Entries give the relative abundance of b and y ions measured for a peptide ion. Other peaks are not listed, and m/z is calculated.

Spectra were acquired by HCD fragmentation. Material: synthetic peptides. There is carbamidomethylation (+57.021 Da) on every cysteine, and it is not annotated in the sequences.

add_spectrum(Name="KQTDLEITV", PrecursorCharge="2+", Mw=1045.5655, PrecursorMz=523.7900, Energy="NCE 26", mz_values=np.array([118.086,219.134,257.161,332.218,358.185,414.727,465.251,473.235,586.320,715.362,828.446,929.494]), intensity_values=np.array([21,83,1,3,3,4,26,4,11,59,100,27]), annotation=["y_1","y_2","b_2","y_3","b_6++","b_7++","b_8++","b_4","b_5","b_6","b_7","b_8"])

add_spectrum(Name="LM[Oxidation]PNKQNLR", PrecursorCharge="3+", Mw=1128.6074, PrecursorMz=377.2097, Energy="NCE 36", mz_values=np.array([175.119,261.127,288.203,329.703,386.725,402.246,435.251,478.255,530.305,658.399,772.442,869.495]), intensity_values=np.array([68,11,30,11,10,62,16,1,100,85,96,7]), annotation=["y_1","b_2","y_2","y_5++","y_6++","y_3","y_7++","b_8++","y_4","y_5","y_6","y_7"])

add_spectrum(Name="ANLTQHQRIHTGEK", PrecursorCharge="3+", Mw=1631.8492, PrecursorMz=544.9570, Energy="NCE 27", mz_values=np.array([147.113,186.087,276.155,299.171,333.172,333.177,400.219,420.738,434.225,475.252,484.767,528.278,531.794,553.297,571.283,600.323,617.326,650.847,665.337,667.850,679.358,684.367,724.392,743.879,781.413,793.395,1062.580]), intensity_values=np.array([6,40,1,8,2,2,3,3,4,3,9,1,1,17,3,3,24,1,2,100,2,1,94,18,17,1,1]), annotation=["y_1","b_2","y_2","b_3","b_6++","y_3","b_4","y_7++","y_4","b_8++","y_8++","b_5","b_9++","y_9++","y_5","b_10++","y_10++","b_11++","b_6","y_11++","b_12++","y_6","y_12++","b_13++","y_13++","b_7","b_9"])

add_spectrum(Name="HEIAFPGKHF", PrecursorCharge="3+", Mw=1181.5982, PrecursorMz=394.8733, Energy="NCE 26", mz_values=np.array([166.086,226.119,267.109,293.161,303.145,366.695,380.193,431.240,451.230,458.756,488.262,509.267,585.314,598.298,732.383,803.420,880.468]), intensity_values=np.array([22,1,13,53,23,4,17,3,100,1,17,5,72,23,2,1,1]), annotation=["y_1","b_4++","b_2","y_5++","y_2","y_6++","b_3","y_3","b_4","y_8++","y_4","b_9++","y_5","b_5","y_6","y_7","b_8"])

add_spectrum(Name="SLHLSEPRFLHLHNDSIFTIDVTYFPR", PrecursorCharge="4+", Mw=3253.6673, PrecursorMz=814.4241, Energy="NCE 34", mz_values=np.array([175.119,201.123,272.172,334.174,338.182,419.240,451.266,538.298,582.303,599.645,628.655,659.357,666.350,667.341,683.351,715.373,715.899,782.420,784.428,841.450,897.446,898.963,942.479,999.021,1010.531,1067.563,1072.555,1111.578,1123.079,1180.647,1237.135,1258.647]), intensity_values=np.array([20,18,26,12,48,27,20,6,51,26,23,6,12,17,88,5,9,63,14,7,100,17,26,15,33,10,19,30,8,8,8,25]), annotation=["y_1","b_2","y_2","b_6++","b_3","y_3","b_4","b_5","y_4","b_15+++","b_16+++","b_11++","b_17+++","b_6","y_5","b_18+++","b_12++","y_6","b_13++","b_14++","y_7","b_15++","b_16++","b_17++","y_8","b_9","b_18++","y_9","b_19++","b_10","b_21++","y_10"])

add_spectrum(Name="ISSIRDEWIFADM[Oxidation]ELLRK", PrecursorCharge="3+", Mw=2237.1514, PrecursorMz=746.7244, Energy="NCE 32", mz_values=np.array([147.113,201.123,303.214,403.234,416.298,460.747,494.248,496.266,529.382,550.790,569.800,624.325,626.342,658.425,672.367,717.357,719.382,801.410,805.460,920.487,987.489,991.524,1019.525,1046.530,1063.041,1100.573,1138.593,1247.642,1251.677,1318.679,1433.706]), intensity_values=np.array([9,11,7,15,9,7,19,11,15,6,23,5,4,14,4,3,3,35,12,32,100,33,9,3,17,60,34,12,4,7,7]), annotation=["y_1","b_2","y_2","y_6++","y_3","y_7++","b_8++","y_8++","y_4","b_9++","y_9++","b_10++","y_10++","y_5","b_6","b_12++","y_11++","b_7","y_6","y_7","b_8","y_8","y_16++","b_17++","y_17++","b_9","y_9","b_10","y_10","b_11","b_12"])

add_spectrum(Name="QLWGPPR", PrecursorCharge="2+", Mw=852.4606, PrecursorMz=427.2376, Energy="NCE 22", mz_values=np.array([175.119,213.627,242.150,272.172,306.666,363.208,369.224,426.246,428.229,485.251,612.325,679.356,725.409]), intensity_values=np.array([3,1,24,4,43,2,40,100,6,3,95,1,4]), annotation=["y_1","y_4++","b_2","y_2","y_5++","y_6++","y_3","y_4","b_3","b_4","y_5","b_6","y_6"])

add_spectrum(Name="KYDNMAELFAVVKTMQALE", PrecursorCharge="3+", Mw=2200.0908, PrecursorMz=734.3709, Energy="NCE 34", mz_values=np.array([148.060,261.145,292.166,332.182,362.160,407.193,426.681,460.240,460.250,483.223,521.235,556.758,592.276,641.810,652.276,723.313,805.916,820.423,852.356,871.436,919.492,935.466,965.440,970.984,1018.560,1089.597,1112.508,1183.545,1236.666,1282.614,1381.682]), intensity_values=np.array([100,58,2,3,4,5,5,6,6,12,4,9,12,4,8,10,8,12,44,10,17,10,52,18,11,8,18,24,3,18,15]), annotation=["y_1","y_2","b_2","y_3","b_6++","b_3","b_7++","y_4","y_8++","b_8++","b_4","b_9++","b_10++","b_11++","b_5","b_6","b_14++","y_7","b_7","b_15++","y_8","b_16++","b_8","b_17++","y_9","y_10","b_9","b_10","y_11","b_11","b_12"])

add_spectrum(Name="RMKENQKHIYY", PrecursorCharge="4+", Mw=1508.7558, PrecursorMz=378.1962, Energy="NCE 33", mz_values=np.array([182.081,288.149,416.244,458.245,526.775,545.286,583.317,659.329,787.388,915.483]), intensity_values=np.array([100,36,25,25,37,17,13,9,36,60]), annotation=["y_1","b_2","b_3","b_7++","b_8++","b_4","b_9++","b_5","b_6","b_7"])

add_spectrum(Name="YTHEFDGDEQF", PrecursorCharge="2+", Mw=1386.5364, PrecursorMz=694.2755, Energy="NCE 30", mz_values=np.array([166.086,265.118,294.145,397.161,402.177,423.187,425.672,483.185,531.220,547.707,611.736,678.288,793.315,850.337,965.364,1094.406,1222.465]), intensity_values=np.array([62,3,23,5,25,2,2,36,41,23,4,26,35,19,100,63,20]), annotation=["y_1","b_2","y_2","b_6++","b_3","y_3","b_7++","b_8++","b_4","b_9++","b_10++","b_5","b_6","b_7","b_8","b_9","b_10"])

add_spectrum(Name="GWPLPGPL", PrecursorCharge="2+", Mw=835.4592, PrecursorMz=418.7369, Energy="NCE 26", mz_values=np.array([229.155,244.108,383.229,593.366,608.319]), intensity_values=np.array([33,52,100,21,30]), annotation=["y_2","b_2","y_4","y_6","b_6"])

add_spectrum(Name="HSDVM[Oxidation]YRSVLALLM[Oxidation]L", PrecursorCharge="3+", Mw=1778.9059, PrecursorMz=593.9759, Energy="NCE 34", mz_values=np.array([132.102,225.098,279.137,340.125,392.221,439.194,453.200,496.716,546.251,586.229,602.793,638.311,694.853,720.901,751.395,1204.578,1275.615,1388.699]), intensity_values=np.array([7,7,22,3,3,1,1,1,11,1,28,100,57,2,9,1,5,3]), annotation=["y_1","b_2","y_2","b_3","y_3","b_4","b_7++","b_8++","b_9++","b_5","b_10++","b_11++","b_12++","y_12++","b_13++","b_10","b_11","b_12"])

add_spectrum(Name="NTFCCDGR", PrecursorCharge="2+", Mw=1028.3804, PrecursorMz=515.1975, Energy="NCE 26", mz_values=np.array([175.119,216.098,232.140,334.118,347.167,363.166,407.652,458.176,507.198,523.197,667.229,814.297,915.345]), intensity_values=np.array([2,31,20,11,7,7,22,9,38,1,89,100,4]), annotation=["y_1","b_2","y_2","y_5++","y_3","b_3","y_6++","y_7++","y_4","b_4","y_5","y_6","y_7"])

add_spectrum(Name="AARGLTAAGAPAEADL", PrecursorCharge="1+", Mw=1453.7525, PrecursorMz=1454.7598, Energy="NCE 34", mz_values=np.array([299.183,469.288,615.298,641.373,686.336,712.410,769.432,840.469,1137.601,1323.665]), intensity_values=np.array([16,6,35,4,6,5,8,10,33,100]), annotation=["b_3","b_5","y_6","b_7","y_7","b_8","b_9","b_10","b_13","b_15"])